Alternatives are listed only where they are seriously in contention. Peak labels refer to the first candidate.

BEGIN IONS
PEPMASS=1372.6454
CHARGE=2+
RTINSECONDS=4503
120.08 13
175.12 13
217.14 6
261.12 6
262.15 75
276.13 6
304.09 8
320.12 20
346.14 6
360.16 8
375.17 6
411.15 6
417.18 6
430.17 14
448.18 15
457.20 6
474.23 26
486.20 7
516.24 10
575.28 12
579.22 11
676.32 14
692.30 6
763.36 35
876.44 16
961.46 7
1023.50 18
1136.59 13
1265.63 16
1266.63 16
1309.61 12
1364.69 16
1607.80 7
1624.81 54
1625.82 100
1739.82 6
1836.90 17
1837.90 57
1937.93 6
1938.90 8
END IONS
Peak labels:
175.12  y1 +R
262.15  y2 +S
474.23  y4 +PD
575.28  y5 +T
676.32  y6 +T
763.36  y7 +S
876.44  y8 +I
1023.50  y9 +F
1136.59  y10 +L
1265.63  y11 +E
1364.69  y12 +V
1624.81  y14 +PY
1739.82  y15 +D
1836.90  y16 +P
1937.93  y17 +T
276.13  b3 +GAF
448.18  b5 +GD
579.22  b6 +M
692.30  b7 +L
457.20  y4-NH3
1607.80  y14-NH3
430.17  b5-H2O
261.12  int(PY)
304.09  int(GDM)
320.12  int(FGD)
360.16  int(DML)
417.18  int(GDML)
120.08  F immonium
1266.63  y11 isotope
1625.82  y14 isotope
Top hit: GAFGDMLDTPDPYVELFISTTPDSR
Estimated probability: 99%
Mods: none | Share of listed intensity explained: 82% | Protein match: Cytosolic phospholipase A2 (PLA2G4A, P47712) | Residues: 33-57 | Organism: Homo sapiens | Measured neutral mass: 2743.276 Da | Residues the ladder does not order: G1-F3, G4-D5, P12-Y13, P22-D23

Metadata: This sample is of Homo sapiens origin. The sample: clinical group: histologically normal; time: fetal; material: testis; extract: basic reversed-phase peptide fractionation; method: basic reversed-phase fractionation, LTQ Orbitrap Elite; fraction: 29. The peptides come from proteins digested with trypsin. Which fragmentation method? HCD.